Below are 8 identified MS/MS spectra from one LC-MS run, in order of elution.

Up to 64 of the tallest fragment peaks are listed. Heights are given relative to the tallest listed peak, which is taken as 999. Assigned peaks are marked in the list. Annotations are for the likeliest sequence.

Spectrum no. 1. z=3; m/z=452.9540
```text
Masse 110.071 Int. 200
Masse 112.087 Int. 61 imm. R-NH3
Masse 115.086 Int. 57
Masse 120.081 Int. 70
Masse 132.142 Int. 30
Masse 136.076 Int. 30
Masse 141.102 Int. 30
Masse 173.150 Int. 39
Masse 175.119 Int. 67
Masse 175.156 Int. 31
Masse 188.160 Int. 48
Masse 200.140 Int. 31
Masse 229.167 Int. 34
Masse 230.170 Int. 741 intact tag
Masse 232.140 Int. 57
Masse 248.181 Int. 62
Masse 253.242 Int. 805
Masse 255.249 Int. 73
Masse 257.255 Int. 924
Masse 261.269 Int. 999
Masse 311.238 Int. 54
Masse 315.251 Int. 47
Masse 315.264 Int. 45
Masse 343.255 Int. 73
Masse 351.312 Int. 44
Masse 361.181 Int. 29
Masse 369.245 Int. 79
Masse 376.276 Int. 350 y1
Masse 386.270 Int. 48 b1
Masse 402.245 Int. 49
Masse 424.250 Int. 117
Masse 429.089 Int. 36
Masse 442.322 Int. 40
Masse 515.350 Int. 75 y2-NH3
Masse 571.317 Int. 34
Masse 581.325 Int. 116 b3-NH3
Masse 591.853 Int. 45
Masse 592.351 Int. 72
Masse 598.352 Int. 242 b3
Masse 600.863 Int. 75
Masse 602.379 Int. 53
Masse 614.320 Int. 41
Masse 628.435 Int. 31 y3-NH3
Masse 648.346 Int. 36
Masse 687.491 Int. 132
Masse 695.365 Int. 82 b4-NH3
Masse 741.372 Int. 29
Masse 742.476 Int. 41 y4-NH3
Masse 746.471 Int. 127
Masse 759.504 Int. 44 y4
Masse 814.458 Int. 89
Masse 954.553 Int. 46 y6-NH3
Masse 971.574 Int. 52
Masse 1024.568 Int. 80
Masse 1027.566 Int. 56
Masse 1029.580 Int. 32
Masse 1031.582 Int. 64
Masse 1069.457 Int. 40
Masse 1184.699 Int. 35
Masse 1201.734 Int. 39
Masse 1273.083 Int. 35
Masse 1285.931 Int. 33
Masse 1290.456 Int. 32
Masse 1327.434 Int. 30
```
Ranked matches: {"(+229.16)-RPDNLRK(+229.16)": "85%"}
PTMs: a TMT 6/10/11-plex tag on the N-terminus and a TMT 6/10/11-plex tag on K7
Mass error: -0.1 ppm
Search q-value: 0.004
Order taken from the database: P2-D3, N4-R6

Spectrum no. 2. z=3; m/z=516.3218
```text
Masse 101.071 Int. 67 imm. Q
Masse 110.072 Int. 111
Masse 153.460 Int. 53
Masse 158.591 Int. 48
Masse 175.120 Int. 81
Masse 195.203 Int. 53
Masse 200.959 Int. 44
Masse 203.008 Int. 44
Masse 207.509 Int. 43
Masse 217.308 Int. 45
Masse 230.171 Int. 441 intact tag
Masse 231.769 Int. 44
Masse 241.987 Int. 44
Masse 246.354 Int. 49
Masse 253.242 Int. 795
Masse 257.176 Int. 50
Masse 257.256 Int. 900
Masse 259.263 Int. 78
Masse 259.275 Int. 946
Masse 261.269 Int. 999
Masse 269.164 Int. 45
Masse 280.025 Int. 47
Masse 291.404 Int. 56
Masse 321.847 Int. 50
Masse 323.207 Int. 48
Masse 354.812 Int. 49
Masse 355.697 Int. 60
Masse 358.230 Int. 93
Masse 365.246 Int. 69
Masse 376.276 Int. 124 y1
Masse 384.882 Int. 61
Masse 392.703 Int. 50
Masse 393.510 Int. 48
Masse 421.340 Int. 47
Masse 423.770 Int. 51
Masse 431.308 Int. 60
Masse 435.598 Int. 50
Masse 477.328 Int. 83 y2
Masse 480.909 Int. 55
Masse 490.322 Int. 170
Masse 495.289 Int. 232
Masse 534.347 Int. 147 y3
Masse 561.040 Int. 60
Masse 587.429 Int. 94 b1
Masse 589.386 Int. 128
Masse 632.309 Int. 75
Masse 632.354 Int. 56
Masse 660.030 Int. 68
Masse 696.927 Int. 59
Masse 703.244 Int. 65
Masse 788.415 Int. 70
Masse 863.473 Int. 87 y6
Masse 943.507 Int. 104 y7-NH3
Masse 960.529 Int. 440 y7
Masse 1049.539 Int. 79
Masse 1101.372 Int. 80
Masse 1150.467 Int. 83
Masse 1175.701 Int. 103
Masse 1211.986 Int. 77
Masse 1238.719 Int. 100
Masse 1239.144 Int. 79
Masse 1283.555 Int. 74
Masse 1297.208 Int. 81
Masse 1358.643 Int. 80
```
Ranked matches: {"(+229.16)-K(+229.16)PSNQGTK(+229.16)": "90%"}
PTMs: a TMT 6/10/11-plex tag on the N-terminus, a TMT 6/10/11-plex tag on K1 and a TMT 6/10/11-plex tag on K8
Mass error: -0.7 ppm
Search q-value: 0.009
Order taken from the database: S3-Q5

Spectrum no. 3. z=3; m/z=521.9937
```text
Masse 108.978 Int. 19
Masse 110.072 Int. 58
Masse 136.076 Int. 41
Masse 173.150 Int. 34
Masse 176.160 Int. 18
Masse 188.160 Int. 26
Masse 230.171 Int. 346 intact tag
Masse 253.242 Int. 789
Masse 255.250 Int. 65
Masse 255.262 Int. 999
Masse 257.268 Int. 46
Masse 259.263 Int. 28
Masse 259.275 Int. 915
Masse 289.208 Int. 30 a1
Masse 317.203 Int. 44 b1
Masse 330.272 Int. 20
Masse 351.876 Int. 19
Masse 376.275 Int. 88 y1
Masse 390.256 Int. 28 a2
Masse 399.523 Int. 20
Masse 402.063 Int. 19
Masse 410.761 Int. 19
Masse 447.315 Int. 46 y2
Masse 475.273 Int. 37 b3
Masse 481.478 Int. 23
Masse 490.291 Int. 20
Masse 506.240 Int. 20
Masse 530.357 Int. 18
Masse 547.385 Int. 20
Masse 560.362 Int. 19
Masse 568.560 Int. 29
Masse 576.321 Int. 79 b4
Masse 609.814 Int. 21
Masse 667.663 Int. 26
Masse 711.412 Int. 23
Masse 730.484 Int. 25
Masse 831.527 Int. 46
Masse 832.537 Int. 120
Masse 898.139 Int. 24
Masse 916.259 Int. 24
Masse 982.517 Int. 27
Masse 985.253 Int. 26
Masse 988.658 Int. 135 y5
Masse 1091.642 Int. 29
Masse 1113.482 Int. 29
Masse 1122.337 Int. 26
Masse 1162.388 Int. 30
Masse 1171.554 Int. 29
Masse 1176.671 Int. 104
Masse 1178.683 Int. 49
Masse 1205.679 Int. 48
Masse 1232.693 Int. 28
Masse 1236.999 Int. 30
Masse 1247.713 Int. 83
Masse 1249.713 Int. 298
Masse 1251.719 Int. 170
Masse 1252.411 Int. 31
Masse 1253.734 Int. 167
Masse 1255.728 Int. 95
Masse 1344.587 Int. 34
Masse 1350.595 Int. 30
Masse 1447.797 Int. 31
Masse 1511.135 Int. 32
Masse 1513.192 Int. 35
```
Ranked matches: {"(+229.16)-STGTPSK(+229.16)AK(+229.16)": "90%"}
PTMs: a TMT 6/10/11-plex tag on the N-terminus, a TMT 6/10/11-plex tag on K7 and a TMT 6/10/11-plex tag on K9
Mass error: -0.5 ppm
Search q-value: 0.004
Order taken from the database: T2-G3, P5-K7

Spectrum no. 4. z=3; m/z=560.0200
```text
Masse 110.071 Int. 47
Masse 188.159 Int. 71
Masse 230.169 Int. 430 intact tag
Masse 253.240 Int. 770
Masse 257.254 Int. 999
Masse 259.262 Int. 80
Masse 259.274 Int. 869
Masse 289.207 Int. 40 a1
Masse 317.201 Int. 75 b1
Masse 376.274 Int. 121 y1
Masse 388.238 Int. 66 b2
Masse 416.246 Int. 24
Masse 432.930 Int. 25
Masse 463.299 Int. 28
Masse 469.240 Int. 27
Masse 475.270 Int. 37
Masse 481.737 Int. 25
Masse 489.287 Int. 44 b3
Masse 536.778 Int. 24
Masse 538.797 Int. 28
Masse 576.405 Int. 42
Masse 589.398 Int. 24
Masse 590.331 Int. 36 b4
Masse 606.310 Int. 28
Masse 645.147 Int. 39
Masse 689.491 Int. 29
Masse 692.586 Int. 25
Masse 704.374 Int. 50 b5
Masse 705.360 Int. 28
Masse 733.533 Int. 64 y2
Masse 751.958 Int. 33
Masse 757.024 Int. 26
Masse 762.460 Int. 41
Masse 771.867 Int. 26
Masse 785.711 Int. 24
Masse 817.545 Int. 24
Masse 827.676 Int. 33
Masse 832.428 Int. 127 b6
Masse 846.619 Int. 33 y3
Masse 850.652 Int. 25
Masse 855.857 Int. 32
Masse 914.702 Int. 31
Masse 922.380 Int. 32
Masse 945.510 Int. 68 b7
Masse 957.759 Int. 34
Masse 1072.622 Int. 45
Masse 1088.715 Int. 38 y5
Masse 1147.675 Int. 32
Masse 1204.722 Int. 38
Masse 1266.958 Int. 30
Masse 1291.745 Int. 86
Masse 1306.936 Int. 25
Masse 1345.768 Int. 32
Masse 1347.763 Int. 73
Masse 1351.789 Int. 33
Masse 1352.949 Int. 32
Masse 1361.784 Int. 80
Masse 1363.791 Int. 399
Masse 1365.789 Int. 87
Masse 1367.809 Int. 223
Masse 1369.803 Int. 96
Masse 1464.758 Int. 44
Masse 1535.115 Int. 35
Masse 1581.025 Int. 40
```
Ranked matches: {"(+229.16)-SATTNQIK(+229.16)K(+229.16)": "90%"}
PTMs: a TMT 6/10/11-plex tag on the N-terminus, a TMT 6/10/11-plex tag on K8 and a TMT 6/10/11-plex tag on K9
Mass error: -0.7 ppm
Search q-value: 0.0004
Order taken from the database: none

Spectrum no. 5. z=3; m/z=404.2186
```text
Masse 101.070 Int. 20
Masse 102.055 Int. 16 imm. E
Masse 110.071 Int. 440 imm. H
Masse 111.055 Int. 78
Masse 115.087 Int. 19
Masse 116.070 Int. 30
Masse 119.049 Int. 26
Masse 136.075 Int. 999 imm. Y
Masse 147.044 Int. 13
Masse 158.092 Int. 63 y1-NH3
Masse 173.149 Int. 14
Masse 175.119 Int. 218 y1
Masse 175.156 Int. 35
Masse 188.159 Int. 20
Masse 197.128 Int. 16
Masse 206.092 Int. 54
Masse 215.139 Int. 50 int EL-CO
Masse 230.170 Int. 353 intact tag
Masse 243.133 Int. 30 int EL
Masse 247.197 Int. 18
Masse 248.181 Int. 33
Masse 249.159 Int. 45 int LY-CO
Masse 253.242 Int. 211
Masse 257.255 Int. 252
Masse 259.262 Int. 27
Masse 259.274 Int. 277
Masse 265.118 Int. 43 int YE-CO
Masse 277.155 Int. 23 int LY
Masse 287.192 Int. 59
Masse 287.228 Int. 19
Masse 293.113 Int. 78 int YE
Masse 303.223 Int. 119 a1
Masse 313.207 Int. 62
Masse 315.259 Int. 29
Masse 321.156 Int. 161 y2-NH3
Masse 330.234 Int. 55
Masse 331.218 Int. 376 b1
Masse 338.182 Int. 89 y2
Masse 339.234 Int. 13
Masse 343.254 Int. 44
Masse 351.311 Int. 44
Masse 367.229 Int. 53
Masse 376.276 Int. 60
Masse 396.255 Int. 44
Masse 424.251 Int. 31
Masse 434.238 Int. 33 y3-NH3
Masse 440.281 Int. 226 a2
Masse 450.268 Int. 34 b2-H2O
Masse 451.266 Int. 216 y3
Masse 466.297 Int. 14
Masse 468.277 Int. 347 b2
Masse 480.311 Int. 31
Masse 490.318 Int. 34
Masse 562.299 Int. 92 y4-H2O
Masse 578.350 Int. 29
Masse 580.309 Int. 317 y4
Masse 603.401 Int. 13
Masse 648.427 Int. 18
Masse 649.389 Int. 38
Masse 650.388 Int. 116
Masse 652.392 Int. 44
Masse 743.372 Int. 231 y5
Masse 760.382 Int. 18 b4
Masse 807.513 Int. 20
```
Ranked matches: {"(+229.16)-THYELYR": "99%"}
PTMs: a TMT 6/10/11-plex tag on the N-terminus
Mass error: -0.4 ppm
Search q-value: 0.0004
Order taken from the database: none

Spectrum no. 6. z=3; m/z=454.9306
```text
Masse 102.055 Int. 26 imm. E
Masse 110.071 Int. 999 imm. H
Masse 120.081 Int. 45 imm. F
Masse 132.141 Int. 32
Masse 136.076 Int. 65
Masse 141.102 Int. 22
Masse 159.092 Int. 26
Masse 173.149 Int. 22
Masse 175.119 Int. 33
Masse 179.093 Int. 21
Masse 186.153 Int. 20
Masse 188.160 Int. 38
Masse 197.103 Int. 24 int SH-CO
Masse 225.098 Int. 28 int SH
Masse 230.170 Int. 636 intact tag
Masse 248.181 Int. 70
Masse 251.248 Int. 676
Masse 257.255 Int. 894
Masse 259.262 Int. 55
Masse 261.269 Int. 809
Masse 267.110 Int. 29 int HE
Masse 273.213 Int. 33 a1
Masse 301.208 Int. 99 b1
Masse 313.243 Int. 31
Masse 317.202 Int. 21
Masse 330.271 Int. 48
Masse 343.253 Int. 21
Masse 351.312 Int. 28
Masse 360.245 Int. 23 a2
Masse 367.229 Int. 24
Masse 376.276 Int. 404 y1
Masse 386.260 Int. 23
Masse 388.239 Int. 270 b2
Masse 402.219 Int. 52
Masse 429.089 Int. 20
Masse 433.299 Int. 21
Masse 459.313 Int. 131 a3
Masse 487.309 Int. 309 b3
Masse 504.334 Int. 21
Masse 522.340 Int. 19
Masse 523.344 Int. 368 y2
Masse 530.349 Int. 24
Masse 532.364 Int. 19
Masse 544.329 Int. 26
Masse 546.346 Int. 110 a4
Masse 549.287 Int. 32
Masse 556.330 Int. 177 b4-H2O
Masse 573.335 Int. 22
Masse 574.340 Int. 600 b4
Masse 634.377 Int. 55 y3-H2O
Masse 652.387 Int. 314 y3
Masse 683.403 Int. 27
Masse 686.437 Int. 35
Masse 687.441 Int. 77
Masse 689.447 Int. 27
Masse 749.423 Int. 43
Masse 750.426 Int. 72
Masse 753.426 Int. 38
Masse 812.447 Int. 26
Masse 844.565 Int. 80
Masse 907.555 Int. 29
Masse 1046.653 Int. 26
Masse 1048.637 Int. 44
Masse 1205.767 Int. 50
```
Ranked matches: {"(+229.16)-ASVSHEFK(+229.16)": "99%"}
PTMs: a TMT 6/10/11-plex tag on the N-terminus and a TMT 6/10/11-plex tag on K8
Mass error: -0.7 ppm
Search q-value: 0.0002
Order taken from the database: none

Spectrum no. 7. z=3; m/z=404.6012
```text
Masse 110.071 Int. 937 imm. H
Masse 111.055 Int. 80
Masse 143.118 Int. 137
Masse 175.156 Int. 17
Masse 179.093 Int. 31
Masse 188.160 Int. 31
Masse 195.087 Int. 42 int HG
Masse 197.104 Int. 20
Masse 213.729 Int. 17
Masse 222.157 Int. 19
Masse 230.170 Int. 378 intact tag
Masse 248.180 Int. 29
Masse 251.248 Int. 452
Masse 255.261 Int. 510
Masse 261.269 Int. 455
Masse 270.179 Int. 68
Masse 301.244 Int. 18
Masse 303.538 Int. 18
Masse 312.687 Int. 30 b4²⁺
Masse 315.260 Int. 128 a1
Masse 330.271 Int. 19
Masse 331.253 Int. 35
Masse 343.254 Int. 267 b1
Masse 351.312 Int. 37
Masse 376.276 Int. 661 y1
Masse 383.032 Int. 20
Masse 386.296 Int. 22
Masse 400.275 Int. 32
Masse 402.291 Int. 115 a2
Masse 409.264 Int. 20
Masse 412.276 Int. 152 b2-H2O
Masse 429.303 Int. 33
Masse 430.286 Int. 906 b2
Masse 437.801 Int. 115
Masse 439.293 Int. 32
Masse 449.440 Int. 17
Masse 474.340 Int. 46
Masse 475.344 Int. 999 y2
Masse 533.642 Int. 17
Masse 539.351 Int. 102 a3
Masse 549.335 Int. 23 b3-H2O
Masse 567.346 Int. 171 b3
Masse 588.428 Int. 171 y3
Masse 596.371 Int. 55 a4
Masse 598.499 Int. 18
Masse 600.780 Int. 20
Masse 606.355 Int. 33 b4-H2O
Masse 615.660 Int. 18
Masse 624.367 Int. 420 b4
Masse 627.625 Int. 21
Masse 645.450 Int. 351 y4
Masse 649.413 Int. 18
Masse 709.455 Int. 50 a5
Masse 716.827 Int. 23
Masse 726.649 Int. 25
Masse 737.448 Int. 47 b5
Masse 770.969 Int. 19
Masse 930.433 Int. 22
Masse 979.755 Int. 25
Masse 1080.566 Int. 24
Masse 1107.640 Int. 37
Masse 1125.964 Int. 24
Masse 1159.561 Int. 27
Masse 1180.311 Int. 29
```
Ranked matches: {"(+229.16)-LSHGIVK(+229.16)": "99%"}
PTMs: a TMT 6/10/11-plex tag on the N-terminus and a TMT 6/10/11-plex tag on K7
Mass error: +1.2 ppm
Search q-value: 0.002
Order taken from the database: none

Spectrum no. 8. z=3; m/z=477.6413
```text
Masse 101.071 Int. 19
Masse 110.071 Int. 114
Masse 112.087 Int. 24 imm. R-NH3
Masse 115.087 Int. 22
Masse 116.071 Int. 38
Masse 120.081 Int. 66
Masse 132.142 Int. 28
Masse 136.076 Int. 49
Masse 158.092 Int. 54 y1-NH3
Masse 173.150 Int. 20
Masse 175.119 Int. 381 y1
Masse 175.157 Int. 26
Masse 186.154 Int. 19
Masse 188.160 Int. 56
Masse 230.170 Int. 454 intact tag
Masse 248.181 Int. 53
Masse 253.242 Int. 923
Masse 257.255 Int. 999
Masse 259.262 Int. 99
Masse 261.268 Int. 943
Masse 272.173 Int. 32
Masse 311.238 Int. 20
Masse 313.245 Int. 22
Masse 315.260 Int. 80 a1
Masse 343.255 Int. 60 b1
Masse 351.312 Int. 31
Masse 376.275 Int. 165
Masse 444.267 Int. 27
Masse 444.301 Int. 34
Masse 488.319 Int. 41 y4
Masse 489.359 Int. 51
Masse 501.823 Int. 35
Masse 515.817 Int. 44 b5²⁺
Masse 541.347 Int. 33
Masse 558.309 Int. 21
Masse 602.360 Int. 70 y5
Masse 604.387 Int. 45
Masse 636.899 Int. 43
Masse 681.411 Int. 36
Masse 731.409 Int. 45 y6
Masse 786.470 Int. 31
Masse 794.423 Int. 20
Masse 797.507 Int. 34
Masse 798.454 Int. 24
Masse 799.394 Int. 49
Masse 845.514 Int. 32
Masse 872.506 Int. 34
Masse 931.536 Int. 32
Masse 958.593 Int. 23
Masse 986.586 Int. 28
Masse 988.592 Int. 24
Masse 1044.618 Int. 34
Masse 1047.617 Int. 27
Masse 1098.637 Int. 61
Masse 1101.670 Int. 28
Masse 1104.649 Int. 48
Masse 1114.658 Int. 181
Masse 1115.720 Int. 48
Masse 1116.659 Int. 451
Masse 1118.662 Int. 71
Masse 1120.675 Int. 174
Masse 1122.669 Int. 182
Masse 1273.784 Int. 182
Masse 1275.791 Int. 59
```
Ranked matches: {"(+229.16)-LK(+229.16)ENSLIR": "90%"}
PTMs: a TMT 6/10/11-plex tag on the N-terminus and a TMT 6/10/11-plex tag on K2
Mass error: -0.1 ppm
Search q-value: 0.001
Order taken from the database: none

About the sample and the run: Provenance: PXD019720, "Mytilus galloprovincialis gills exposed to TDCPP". The specimen is from Mytilus galloprovincialis. Experimental condition: run type: fraction series; material: gills; mixed conditions: control, solvent control (acetone) and TDCPP 10 µg/L at 7 and 28 days; extract: high pH reversed-phase peptide fraction; fraction: fraction 7. Digestion enzyme: trypsin. Note that the instrument was LTQ Orbitrap Elite.